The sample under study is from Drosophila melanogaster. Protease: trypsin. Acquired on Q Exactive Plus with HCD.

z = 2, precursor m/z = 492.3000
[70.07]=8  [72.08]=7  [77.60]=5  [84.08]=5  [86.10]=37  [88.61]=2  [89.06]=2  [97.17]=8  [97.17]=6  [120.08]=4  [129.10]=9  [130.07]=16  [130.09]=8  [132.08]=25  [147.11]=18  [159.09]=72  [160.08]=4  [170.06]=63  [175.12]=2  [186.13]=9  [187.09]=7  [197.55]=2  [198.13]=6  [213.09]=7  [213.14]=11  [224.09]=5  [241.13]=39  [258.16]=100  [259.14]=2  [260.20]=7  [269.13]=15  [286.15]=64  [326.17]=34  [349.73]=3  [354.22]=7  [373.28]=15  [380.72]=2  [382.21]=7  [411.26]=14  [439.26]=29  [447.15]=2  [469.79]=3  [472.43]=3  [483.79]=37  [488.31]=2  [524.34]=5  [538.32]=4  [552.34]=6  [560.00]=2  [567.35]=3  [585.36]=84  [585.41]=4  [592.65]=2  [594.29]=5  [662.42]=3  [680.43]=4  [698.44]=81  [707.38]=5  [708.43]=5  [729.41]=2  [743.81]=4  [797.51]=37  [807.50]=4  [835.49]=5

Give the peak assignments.
147.11 = y1 +K, 260.20 = y2 +I, 373.28 = y3 +L, 488.31 = y4 +D, 585.36 = y5 +P, 698.44 = y6 +I, 349.73 = y6++, 797.51 = y7 +V, 286.15 = b2 +WV, 129.10 = y1-H2O, 130.09 = y1-NH3, 567.35 = y5-H2O, 680.43 = y6-H2O, 258.16 = a2, 483.79 = precursor-NH3++, 213.09 = int PD, 326.17 = int IPD, 439.26 = int IPDL, 70.07 = imm(P), 72.08 = imm(V), 84.08 = imm(K-NH3), 86.10 = imm(L/I), 159.09 = imm(W)

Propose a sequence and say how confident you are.
WVIPDLIK, 99%

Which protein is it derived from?
Transcription elongation factor SPT6 (Spt6, Q9W420), residues 726 to 733 (not unique: other genes encoding it, 1).